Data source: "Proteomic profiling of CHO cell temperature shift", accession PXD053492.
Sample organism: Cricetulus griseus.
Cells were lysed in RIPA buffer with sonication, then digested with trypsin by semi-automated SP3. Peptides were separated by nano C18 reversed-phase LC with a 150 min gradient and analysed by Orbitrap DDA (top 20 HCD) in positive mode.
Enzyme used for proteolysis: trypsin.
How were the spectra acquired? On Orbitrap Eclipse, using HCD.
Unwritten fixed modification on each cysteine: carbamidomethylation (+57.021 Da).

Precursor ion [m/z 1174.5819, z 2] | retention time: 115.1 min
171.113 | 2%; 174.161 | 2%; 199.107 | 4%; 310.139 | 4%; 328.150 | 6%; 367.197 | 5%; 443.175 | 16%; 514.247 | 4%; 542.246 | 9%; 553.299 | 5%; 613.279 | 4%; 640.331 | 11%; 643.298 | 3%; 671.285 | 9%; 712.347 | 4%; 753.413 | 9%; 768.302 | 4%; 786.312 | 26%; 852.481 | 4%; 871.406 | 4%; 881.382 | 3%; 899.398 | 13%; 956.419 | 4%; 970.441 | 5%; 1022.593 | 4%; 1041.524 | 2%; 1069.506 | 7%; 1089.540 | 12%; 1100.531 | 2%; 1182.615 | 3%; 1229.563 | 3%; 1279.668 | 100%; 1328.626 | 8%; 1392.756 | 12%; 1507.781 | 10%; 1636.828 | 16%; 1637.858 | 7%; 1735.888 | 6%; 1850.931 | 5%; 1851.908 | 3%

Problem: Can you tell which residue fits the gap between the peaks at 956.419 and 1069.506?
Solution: The match is leucine or isoleucine (L/I): gap 113.087, residue mass 113.084.

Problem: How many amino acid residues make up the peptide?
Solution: Residue count: 22.

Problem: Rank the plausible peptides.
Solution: AVPTEDVEDIPCGLVLSSVGYK [confident, 99%]

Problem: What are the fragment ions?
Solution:
1279.668	y12
443.175	internal PTED
1636.828	y15
1089.540	y20^2
1392.756	y13
640.331	y6
1507.781	y14
671.285	internal PTEDVE
753.413	y7
542.246	internal PTEDV
1069.506	b10
1735.888	y16
328.150	internal PTE
1850.931	y17
553.299	y5
367.197	y3
956.419	b9
199.107	internal PT
1022.593	y10
852.481	y8
613.279	b6
712.347	b7
310.139	internal PTE-H2O
1182.615	y11
171.113	b2

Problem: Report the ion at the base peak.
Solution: The peak at m/z 1279.668 belongs to y12, i.e. the last 12 residues (PCGLVLSSVGYK), charge 1+.

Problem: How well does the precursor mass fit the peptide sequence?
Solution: The calculated m/z comes out at 1174.5881, for an error of -5.3 ppm.